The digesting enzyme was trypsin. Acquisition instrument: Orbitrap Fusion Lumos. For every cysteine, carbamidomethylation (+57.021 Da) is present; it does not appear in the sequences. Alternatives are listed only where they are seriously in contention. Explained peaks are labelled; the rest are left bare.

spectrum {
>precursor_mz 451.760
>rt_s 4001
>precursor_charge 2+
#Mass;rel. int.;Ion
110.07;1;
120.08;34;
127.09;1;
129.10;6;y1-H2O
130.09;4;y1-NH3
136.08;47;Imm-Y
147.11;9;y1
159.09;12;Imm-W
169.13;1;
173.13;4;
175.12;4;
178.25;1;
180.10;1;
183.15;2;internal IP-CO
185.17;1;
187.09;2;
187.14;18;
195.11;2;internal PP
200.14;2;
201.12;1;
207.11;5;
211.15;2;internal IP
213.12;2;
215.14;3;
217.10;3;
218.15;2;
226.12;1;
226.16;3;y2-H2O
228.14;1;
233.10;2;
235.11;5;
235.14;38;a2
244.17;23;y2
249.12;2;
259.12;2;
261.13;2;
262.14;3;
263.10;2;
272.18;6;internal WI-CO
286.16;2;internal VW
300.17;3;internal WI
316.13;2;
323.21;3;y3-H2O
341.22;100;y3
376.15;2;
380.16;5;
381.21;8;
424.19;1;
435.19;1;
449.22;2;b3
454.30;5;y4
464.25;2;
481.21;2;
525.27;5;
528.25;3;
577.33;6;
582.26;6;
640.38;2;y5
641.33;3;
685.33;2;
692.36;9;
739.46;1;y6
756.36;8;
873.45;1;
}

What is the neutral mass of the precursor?
Mass (neutral) 901.505 Da, computed as (m/z − 1.00728) × 2.

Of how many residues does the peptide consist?
Residues: 7.

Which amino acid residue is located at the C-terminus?
It is lysine (K).

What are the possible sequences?
YVWIPPK
Chance of being right: 0.99

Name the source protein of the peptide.
Uncharacterized protein (g.19874, A0A1B6FZZ3, Cuerna arida), residues 72 to 78.

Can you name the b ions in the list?
b3.

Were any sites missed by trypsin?
Missed cleavages: none.